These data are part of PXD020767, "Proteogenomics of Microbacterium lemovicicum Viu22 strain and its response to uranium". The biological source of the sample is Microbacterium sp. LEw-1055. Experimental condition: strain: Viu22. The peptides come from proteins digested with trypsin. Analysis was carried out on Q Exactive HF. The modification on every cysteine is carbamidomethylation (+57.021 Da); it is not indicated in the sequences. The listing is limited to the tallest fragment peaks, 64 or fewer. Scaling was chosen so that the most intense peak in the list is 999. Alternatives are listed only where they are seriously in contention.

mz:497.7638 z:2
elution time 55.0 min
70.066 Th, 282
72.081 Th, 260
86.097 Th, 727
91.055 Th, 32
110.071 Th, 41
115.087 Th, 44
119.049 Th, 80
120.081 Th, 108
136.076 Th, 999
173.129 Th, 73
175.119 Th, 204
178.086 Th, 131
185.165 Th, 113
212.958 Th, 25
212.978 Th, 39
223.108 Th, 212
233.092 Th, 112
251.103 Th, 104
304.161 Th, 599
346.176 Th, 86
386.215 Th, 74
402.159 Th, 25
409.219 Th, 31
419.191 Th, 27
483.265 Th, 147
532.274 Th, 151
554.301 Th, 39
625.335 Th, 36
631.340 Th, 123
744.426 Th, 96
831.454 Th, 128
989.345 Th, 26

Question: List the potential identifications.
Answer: YSLVLDER
Probability correct: 0.99

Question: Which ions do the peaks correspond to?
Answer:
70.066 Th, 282 [?]
72.081 Th, 260 [V immonium]
86.097 Th, 727 [L/I immonium]
91.055 Th, 32 [?]
110.071 Th, 41 [?]
115.087 Th, 44 [?]
119.049 Th, 80 [?]
120.081 Th, 108 [?]
136.076 Th, 999 [Y immonium]
173.129 Th, 73 [?]
175.119 Th, 204 [y1]
178.086 Th, 131 [?]
185.165 Th, 113 [?]
212.958 Th, 25 [?]
212.978 Th, 39 [?]
223.108 Th, 212 [a2]
233.092 Th, 112 [b2-H2O]
251.103 Th, 104 [b2]
304.161 Th, 599 [y2]
346.176 Th, 86 [b3-H2O]
386.215 Th, 74 [?]
402.159 Th, 25 [y3-NH3]
409.219 Th, 31 [?]
419.191 Th, 27 [y3]
483.265 Th, 147 [?]
532.274 Th, 151 [y4]
554.301 Th, 39 [?]
625.335 Th, 36 [?]
631.340 Th, 123 [y5]
744.426 Th, 96 [y6]
831.454 Th, 128 [y7]
989.345 Th, 26 [?]

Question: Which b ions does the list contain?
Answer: b2.